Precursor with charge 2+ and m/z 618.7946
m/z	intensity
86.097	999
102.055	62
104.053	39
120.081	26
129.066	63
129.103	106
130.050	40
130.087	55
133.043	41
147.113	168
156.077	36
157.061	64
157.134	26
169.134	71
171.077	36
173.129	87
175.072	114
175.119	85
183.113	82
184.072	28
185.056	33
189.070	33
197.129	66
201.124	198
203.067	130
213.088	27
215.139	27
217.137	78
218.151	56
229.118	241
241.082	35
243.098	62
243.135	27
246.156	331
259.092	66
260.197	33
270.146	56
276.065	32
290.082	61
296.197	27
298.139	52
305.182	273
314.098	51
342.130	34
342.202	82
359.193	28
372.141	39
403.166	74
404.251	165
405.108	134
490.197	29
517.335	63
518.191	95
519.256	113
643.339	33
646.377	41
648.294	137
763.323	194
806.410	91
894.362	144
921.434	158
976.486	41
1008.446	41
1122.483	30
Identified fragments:
mz,ion
86.097,imm. L/I
305.182,y3
229.118,int(LD)
201.124,y2-NH3
147.113,y1
404.251,y4
921.434,y8
405.108,int(DC[Carbamidomethyl]E)
203.067,b2
175.072,a2
129.103,y1-H2O
518.191,int(LDC[Carbamidomethyl]E)
806.410,y7
342.202,int(EIV)
403.166,int(C[Carbamidomethyl]EI)
517.335,y5
102.055,imm. E
290.082,int(C[Carbamidomethyl]E)
218.151,y2
130.087,y1-NH3
298.139,b3-H2O
646.377,y6
133.043,imm. C(cam)
185.056,b2-H2O
276.065,int(DC[Carbamidomethyl])
243.135,int(EI)
215.139,int(EI-CO)
First choice: N[Deamidated]SLDC[Carbamidomethyl]EIVSAK (0.98)
PTMs: deamidation on N1 and carbamidomethylation on C5
Formula: C50H85N13O21S
Precursor error: +3.5 ppm
Intensity explained: 60%
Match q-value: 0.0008
Protein: Adenylyl cyclase-associated protein (CAP1, A0ABI8AJ08)
Location: 427-437
Taxon: Felis catus
Order not fixed by the main ion series: N1-S2

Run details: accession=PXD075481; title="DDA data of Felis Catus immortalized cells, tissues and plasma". The sample derives from Felis catus. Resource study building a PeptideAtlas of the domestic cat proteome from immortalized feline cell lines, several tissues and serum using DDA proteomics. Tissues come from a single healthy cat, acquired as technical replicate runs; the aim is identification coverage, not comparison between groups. Sample details: material: brain tissue; health: healthy. Protease for the digest: trypsin. MS2 spectra: HCD, acquired on Q Exactive HF.